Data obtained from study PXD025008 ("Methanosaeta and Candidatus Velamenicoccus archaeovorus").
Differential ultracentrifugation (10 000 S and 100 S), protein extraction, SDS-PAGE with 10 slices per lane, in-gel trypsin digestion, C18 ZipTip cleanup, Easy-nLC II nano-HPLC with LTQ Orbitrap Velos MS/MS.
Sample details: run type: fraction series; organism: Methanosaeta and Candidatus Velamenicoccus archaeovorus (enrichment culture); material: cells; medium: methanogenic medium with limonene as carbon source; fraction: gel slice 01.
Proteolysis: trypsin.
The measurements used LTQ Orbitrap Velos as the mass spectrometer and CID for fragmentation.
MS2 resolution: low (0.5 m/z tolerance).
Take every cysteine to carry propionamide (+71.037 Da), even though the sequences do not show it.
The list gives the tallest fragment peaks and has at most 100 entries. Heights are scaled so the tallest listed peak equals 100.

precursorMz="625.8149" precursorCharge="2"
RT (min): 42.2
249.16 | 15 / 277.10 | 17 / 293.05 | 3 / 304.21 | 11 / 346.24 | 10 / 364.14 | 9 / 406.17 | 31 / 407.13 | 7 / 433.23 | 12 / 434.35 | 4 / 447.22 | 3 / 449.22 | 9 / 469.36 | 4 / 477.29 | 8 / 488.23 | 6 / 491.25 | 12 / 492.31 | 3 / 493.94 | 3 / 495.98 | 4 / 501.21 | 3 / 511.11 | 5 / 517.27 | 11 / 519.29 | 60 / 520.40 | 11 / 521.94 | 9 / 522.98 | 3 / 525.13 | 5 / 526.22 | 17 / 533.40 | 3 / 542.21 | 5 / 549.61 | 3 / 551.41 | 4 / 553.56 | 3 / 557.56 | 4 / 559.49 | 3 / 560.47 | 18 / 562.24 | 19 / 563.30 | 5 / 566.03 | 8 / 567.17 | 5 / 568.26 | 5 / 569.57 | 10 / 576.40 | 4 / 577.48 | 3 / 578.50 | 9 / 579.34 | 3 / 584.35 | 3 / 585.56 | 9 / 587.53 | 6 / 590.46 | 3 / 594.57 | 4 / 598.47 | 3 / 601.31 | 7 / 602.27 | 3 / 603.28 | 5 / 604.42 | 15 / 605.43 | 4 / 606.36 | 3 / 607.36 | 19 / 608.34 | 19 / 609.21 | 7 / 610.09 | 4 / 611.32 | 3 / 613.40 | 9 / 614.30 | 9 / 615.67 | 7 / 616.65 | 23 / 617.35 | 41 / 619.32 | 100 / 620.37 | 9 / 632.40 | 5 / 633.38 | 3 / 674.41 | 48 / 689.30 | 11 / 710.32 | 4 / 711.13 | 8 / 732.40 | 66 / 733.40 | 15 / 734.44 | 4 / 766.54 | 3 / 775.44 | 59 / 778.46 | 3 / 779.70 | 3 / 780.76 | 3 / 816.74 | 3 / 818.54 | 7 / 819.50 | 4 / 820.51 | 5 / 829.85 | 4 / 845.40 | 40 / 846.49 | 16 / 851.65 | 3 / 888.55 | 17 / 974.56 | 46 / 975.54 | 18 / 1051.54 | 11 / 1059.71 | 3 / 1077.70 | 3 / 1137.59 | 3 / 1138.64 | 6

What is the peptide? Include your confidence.
1. IYEIIGEEER - 0.99

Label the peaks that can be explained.
249.16 -> a2, 277.10 -> b2, 304.21 -> y2, 406.17 -> b3, 407.13 -> b3 iso1, 433.23 -> y3, 434.35 -> y3 iso1, 491.25 -> a4, 501.21 -> b4-H2O, 519.29 -> b4, 520.40 -> b4 iso1, 560.47 -> y9-H2O 2+, 562.24 -> y4, 563.30 -> y4 iso1, 569.57 -> y9 2+, 601.31 -> y5-H2O, 604.42 -> a5, 614.30 -> b5-H2O, 616.65 -> p-H2O 2+, 619.32 -> y5, 620.37 -> y5 iso1, 632.40 -> b5, 689.30 -> b6, 732.40 -> y6, 733.40 -> y6 iso1, 818.54 -> b7, 819.50 -> b7 iso1, 845.40 -> y7, 846.49 -> y7 iso1, 974.56 -> y8, 975.54 -> y8 iso1, 1137.59 -> y9

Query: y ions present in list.
y2, y3, y4, y5, y6, y7, y8 and y9.

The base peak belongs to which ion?
m/z: 619.32 | Ion: y5 | Description: the last 5 residues (GEEER), charge 1+